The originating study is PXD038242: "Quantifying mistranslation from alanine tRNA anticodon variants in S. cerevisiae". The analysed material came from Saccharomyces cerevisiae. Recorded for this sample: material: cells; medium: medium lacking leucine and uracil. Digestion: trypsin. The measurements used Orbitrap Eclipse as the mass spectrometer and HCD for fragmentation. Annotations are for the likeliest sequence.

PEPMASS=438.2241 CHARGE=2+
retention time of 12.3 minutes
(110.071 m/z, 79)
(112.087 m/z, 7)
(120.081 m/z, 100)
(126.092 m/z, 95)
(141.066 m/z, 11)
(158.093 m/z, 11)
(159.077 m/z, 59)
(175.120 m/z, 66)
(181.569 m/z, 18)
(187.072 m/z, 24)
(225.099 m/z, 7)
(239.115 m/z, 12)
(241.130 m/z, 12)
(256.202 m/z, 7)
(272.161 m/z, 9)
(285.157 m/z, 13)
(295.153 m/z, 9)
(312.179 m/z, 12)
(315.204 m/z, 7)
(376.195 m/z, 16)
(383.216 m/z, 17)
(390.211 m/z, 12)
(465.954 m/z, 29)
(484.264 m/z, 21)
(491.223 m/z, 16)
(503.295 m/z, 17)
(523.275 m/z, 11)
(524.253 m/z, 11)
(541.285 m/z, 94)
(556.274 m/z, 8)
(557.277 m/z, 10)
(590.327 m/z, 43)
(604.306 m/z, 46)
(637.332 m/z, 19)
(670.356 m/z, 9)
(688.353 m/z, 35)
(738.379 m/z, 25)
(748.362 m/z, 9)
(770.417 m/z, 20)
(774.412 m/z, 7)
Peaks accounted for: imm. H at 110.071 | imm. R-NH3 at 112.087 | y1-NH3 at 158.093 | y1 at 175.120 | b2 at 239.115 | y4 at 524.253 | y5 at 637.332 | y6 at 738.379
Peptide call: HTLAYDR
Confidence: 95%
Mods: none
Calculated monoisotopic mass: 874.4297 Da
Precursor mass error: +4.5 ppm
Matched intensity: 22%
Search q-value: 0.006
Order taken from the database: A4-D6